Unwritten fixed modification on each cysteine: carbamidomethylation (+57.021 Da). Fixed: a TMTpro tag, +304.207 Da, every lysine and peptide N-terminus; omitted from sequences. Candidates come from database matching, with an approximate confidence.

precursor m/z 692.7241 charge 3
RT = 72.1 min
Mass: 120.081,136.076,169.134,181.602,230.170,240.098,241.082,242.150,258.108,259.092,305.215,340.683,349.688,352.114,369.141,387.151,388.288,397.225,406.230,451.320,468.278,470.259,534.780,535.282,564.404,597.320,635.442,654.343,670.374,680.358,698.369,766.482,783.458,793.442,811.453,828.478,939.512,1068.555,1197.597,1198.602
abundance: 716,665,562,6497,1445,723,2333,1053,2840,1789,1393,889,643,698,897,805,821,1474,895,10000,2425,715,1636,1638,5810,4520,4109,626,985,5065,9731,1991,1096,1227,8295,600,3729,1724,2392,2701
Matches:
#1 YETLQEELMALK (0.99)
Mods: only the fixed ones
Cleavages seen: 11 of 11
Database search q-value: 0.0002
Observed mass: 2075.150 Da
Cleavage: one end was not made by the enzyme
Fragment matches:
* 136.076 = imm Y
* 240.098 = int. QE-H2O
* 241.082 = int. EE-H2O
* 242.150 = int. LQ
* 258.108 = int. QE
* 259.092 = int. EE
* 305.215 = tag ion
* 369.141 = int. QEE-H2O
* 387.151 = int. QEE
* 451.320 = y1+
* 468.278 = b1+
* 564.404 = y2+
* 597.320 = b2+
* 635.442 = y3+
* 670.374 = a3+
* 680.358 = b3-H2O+
* 698.369 = b3+
* 766.482 = y4+
* 783.458 = a4+
* 793.442 = b4-H2O+
* 811.453 = b4+
* 939.512 = b5+
* 1068.555 = b6+
* 1197.597 = b7+
* 1198.602 = b7+ isotope

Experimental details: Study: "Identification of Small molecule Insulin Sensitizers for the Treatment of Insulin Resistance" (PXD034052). Taxonomy: Mus musculus. The study develops a luminescence-based high-throughput assay for GLUT4 translocation and identifies a small-molecule insulin sensitizer that acts through Unc119 proteins, independently of PPAR. Proteomics samples were TMTpro 16-plex labelled, pooled and fractionated, so each run holds a mix of conditions. Sample details: multiplex: pooled TMTpro-16plex channels of mixed experimental conditions. Proteolysis was carried out with trypsin. Tandem mass spectra were obtained on Orbitrap Eclipse by means of HCD fragmentation.